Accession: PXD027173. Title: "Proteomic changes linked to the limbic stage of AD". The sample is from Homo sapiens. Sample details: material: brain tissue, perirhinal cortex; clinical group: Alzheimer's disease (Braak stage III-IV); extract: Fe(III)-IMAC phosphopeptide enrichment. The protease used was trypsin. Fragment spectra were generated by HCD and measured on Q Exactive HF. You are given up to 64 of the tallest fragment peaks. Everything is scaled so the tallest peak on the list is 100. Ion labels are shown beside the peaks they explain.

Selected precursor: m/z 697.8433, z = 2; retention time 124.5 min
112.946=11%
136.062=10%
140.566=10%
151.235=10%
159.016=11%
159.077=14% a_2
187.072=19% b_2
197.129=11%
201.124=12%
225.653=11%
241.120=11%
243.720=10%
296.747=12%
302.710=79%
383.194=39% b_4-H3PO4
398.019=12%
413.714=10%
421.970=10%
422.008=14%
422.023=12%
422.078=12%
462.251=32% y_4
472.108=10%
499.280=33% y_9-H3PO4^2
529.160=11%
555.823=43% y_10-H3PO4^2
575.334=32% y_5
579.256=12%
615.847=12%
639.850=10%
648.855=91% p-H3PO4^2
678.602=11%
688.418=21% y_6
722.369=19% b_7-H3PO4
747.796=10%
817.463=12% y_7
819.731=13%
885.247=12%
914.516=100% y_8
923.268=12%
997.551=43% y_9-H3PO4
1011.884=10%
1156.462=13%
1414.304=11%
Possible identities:
#1 GEIT(+79.97)PELLGVMR (99%)
PTMs: phosphorylation on T4; Formula: C57H100N15O21PS; Calculated mass: 1393.6677 Da; Cleavages seen: 6 of 11; Protein: Guanine nucleotide-binding protein G(z) subunit alpha (GNAZ, P19086); Observed mass: 1393.672 Da; Order taken from the database: G1-E2, I3-T4, G9-R12